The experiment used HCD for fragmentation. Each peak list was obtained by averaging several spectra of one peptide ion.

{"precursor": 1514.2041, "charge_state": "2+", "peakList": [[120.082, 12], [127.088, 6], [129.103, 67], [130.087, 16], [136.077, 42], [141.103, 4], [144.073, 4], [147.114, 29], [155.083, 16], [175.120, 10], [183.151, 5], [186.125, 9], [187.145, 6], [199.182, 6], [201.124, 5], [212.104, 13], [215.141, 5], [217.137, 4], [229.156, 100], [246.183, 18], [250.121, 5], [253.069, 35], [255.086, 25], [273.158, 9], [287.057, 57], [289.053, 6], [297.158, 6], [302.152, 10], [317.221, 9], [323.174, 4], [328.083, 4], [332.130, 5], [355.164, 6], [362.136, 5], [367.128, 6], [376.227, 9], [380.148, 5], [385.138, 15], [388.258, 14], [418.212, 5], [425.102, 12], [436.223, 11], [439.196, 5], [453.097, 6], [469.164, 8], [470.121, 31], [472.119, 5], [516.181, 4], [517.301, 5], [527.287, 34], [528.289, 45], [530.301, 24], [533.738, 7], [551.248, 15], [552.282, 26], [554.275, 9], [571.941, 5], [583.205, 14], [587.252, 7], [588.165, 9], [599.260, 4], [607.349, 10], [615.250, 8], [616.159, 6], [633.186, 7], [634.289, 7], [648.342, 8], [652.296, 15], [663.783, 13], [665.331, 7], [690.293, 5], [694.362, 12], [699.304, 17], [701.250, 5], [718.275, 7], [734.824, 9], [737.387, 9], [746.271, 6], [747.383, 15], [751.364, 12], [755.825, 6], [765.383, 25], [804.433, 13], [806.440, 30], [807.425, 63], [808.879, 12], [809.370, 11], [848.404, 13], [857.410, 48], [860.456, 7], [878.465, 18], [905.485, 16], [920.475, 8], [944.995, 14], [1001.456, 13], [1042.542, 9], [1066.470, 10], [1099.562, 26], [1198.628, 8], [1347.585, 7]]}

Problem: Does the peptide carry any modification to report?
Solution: Yes, namely carbamidomethylation on C9.

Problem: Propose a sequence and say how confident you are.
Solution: SGKYDTIIC(+57.02)NYPNGDMVGHTGVMEAAVK
Confidence in the match: secure

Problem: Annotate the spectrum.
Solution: 129.103: y1-18 | 130.087: y1-17 | 136.077: immonium Y | 147.114: y1 | 229.156: y2-17 | 246.183: y2 | 273.158: b3 | 317.221: y3 | 332.130: MEA internal | 362.136: YDT-18 internal | 380.148: YDT internal | 388.258: y4 | 418.212: b4-18 | 436.223: b4 | 517.301: y5 | 551.248: b5 | 634.289: b6-18 | 648.342: y6 | 652.296: b6 | 737.387: a7 | 751.364: y15^2 | 765.383: b7 | 804.433: y8 | 848.404: y17-17^2 | 860.456: b8-18 | 878.465: b8 | 905.485: y9 | 1042.542: y10 | 1066.470: y20-18^2 | 1099.562: y11 | 1198.628: y12 | 1347.585: b25-17^2

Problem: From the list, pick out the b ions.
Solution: b3, b4, b5, b6, b7 and b8.

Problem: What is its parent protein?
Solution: 2,3-bisphosphoglycerate-independent phosphoglycerate mutase (gpmI, P37689), residues 389 to 416.

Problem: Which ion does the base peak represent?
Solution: Ion y2-17 is the peak at m/z 229.156: the last 2 residues (VK), charge 1+ after loss of ammonia.